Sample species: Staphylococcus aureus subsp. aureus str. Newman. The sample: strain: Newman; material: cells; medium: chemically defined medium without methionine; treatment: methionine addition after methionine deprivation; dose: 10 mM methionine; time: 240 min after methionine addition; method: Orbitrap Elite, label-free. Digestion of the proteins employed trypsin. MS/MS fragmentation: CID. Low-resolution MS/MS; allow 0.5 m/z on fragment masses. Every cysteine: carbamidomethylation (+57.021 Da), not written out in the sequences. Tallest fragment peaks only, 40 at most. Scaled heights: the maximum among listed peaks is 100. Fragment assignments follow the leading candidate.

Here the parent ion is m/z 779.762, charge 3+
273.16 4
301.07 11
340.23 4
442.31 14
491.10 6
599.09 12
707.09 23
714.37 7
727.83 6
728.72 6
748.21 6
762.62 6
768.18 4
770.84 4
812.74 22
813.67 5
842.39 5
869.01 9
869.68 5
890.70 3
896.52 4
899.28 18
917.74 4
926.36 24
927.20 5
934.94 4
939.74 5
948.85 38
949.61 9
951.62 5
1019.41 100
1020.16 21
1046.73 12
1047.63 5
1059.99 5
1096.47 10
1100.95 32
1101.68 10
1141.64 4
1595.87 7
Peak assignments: 1019.41 is y19(2+), 948.85 is b17(2+), 1100.95 is y20(2+), 926.36 is y18(2+), 812.74 is y16(2+), 899.28 is b16(2+), 442.31 is y4, 599.09 is y11(2+), 1046.73 is b19(2+), 301.07 is b2, 1096.47 is b20(2+), 869.01 is y17(2+), 714.37 is b5, 727.83 is y14(2+), 491.10 is y9(2+), 842.39 is b15(2+), 273.16 is a2, 1141.64 is b10
Suggested sequence: HYWNIGIAADTDRGLLVPVVK
Estimated confidence: 0.99
Other contenders: -
Mods: none
Elemental formula: C108H169N29O29
Theoretical neutral mass: 2336.2641 Da
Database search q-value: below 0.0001
Precursor neutral mass: 2336.264 Da
Residues the ladder does not order: G6-I7, A8-D10, T11-D12, R13-L15, P18-V19